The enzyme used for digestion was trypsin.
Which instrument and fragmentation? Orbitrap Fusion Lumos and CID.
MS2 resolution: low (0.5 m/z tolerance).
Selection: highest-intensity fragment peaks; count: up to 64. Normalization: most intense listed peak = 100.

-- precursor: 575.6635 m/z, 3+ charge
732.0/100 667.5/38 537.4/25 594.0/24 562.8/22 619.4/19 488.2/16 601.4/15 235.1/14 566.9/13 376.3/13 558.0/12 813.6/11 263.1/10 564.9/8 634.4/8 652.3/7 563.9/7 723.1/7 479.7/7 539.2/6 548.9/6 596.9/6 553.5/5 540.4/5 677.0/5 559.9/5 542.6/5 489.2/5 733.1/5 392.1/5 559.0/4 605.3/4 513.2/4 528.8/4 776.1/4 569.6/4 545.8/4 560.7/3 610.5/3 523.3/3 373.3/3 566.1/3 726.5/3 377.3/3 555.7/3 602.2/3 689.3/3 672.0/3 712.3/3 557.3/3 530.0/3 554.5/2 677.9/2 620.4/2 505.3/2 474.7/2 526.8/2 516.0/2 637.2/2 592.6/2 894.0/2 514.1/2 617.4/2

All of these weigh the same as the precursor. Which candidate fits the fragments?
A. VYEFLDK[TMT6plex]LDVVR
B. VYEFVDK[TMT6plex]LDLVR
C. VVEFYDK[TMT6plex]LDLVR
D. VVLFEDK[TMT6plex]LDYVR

The answer is A, VYEFLDK[TMT6plex]LDVVR.

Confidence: firm, 99%
Peaks accounted for: y10 2+ at 732.0, y9 2+ at 667.5, y7 2+ at 537.4, y8 2+ at 594.0, b7 2+ at 562.8, b8 2+ at 619.4, y4 at 488.2, y5 at 601.4, a2 at 235.1, y11 2+ at 813.6, b2 at 263.1, b5 at 652.3, b4 at 539.2, y4 iso1 at 489.2, b3 at 392.1, y3 at 373.3, y5 iso1 at 602.2